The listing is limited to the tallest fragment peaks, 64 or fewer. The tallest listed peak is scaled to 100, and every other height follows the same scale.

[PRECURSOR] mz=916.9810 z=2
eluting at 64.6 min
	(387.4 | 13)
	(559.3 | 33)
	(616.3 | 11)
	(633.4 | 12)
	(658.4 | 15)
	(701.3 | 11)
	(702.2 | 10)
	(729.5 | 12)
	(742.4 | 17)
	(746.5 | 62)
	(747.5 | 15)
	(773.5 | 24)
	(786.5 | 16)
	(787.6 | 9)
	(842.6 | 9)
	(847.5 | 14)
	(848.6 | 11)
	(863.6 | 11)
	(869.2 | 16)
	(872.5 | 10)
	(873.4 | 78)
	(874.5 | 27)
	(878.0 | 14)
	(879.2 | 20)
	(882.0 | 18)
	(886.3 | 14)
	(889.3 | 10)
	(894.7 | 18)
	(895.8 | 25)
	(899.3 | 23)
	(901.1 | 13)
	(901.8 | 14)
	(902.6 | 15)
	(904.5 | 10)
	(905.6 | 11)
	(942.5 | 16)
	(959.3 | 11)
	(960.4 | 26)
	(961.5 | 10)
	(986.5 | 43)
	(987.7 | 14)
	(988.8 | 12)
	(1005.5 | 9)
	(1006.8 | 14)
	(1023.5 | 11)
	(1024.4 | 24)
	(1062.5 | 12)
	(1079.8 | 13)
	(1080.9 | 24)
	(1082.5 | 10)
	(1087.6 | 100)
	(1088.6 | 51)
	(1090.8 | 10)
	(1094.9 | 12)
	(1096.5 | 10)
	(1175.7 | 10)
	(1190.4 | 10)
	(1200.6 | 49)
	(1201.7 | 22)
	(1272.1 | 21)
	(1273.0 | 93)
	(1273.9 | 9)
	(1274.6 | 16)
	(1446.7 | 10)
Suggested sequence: TGEC[Carbamidomethyl]K[Carbamidomethyl]ITLSQVGDVLR
Probability correct: 0.55
Also possible: [Carbamidomethyl]-TGEC[Carbamidomethyl]KITLSQVGDVLR, 0.15
These differ only in where the modification sits.
What each peak is (first sequence):
	(387.4 | 13) [y3]
	(559.3 | 33) [y5]
	(616.3 | 11) [?]
	(633.4 | 12) [b5]
	(658.4 | 15) [y6]
	(701.3 | 11) [?]
	(702.2 | 10) [?]
	(729.5 | 12) [?]
	(742.4 | 17) [?]
	(746.5 | 62) [b6]
	(747.5 | 15) [b6 isotope]
	(773.5 | 24) [y13++ or b14++]
	(786.5 | 16) [y7]
	(787.6 | 9) [y7 isotope]
	(842.6 | 9) [?]
	(847.5 | 14) [b7]
	(848.6 | 11) [?]
	(863.6 | 11) [?]
	(869.2 | 16) [?]
	(872.5 | 10) [?]
	(873.4 | 78) [y8]
	(874.5 | 27) [y8 isotope]
	(878.0 | 14) [?]
	(879.2 | 20) [?]
	(882.0 | 18) [?]
	(886.3 | 14) [?]
	(889.3 | 10) [?]
	(894.7 | 18) [?]
	(895.8 | 25) [?]
	(899.3 | 23) [?]
	(901.1 | 13) [?]
	(901.8 | 14) [?]
	(902.6 | 15) [?]
	(904.5 | 10) [?]
	(905.6 | 11) [?]
	(942.5 | 16) [b8-H2O]
	(959.3 | 11) [?]
	(960.4 | 26) [b8]
	(961.5 | 10) [b8 isotope]
	(986.5 | 43) [y9]
	(987.7 | 14) [y9 isotope]
	(988.8 | 12) [?]
	(1005.5 | 9) [?]
	(1006.8 | 14) [?]
	(1023.5 | 11) [?]
	(1024.4 | 24) [?]
	(1062.5 | 12) [?]
	(1079.8 | 13) [?]
	(1080.9 | 24) [?]
	(1082.5 | 10) [?]
	(1087.6 | 100) [y10]
	(1088.6 | 51) [y10 isotope]
	(1090.8 | 10) [?]
	(1094.9 | 12) [?]
	(1096.5 | 10) [?]
	(1175.7 | 10) [?]
	(1190.4 | 10) [?]
	(1200.6 | 49) [y11]
	(1201.7 | 22) [y11 isotope]
	(1272.1 | 21) [?]
	(1273.0 | 93) [?]
	(1273.9 | 9) [?]
	(1274.6 | 16) [b11]
	(1446.7 | 10) [b13]

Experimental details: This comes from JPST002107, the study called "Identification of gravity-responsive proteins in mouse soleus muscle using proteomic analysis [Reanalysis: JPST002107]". Sampled organism(s): Mus musculus. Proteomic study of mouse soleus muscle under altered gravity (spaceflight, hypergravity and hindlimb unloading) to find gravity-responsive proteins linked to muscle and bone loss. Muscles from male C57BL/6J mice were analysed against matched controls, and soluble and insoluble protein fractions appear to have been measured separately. Recorded for this sample: strain: C57BL/6J; material: soleus muscle; treatment: hypergravity. Proteins were digested with trypsin. Tandem mass spectra were obtained on LTQ Orbitrap Elite. Fragment tolerance: 0.5 m/z.